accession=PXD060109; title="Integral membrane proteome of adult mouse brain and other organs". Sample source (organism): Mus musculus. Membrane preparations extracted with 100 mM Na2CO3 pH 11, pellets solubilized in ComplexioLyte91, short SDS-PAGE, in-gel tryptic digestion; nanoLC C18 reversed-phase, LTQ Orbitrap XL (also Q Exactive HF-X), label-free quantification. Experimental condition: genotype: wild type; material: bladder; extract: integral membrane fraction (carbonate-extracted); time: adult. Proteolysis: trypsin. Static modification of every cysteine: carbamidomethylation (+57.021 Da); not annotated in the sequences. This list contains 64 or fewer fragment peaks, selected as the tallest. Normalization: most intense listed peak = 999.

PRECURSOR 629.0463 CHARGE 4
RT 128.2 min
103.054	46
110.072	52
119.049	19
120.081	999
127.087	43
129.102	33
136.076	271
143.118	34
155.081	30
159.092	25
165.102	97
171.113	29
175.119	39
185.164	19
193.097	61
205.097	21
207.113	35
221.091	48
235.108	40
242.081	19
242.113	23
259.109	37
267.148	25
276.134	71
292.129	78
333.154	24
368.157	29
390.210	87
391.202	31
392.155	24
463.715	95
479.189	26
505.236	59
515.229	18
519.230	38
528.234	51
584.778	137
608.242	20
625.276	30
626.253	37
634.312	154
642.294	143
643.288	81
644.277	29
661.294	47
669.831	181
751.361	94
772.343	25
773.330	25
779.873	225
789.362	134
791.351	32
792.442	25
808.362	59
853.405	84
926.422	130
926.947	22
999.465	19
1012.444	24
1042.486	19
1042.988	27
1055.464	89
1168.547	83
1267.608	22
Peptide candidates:
1. FQGPSGSFFGYAVLEHFHDNTR - 99%
Intensity explained: 88%; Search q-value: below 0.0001; From protein: Integrin alpha-9 (Itga9, B8JK39); Residues whose order the peaks leave open: F1-Q2, S5-S7, N20-T21
Assigned peaks: 110.07 imm H; 120.08 imm F; 127.09 int(GP-CO); 136.08 imm Y; 143.12 int(AV-CO); 155.08 int(GP); 171.11 int(AV); 175.12 y1; 193.10 int(GY-CO); 205.10 int(FG); 207.11 int(SF-CO); 221.09 int(GY); 235.11 int(SF); 242.11 int(GPS); 259.11 b2-NH3; 276.13 b2; 292.13 int(GSF); 333.15 b3; 368.16 int(FGY); 390.21 y3; 463.72 y7++; 505.24 y4; 515.23 int(FFGY); 519.23 y8-H2O++; 528.23 y8++; 584.78 y9++; 634.31 y10++; 642.29 y5; 643.29 b7-H2O; 661.29 b7; 669.83 y11++; 751.36 y12++; 772.34 y6-NH3; 779.87 y13++; 789.36 y6; 808.36 b8; 853.41 y14++; 926.42 y7; 926.95 y15++; 1012.44 b10; 1042.49 y18++; 1042.99 y18++ 13C; 1055.46 y8; 1168.55 y9; 1267.61 y10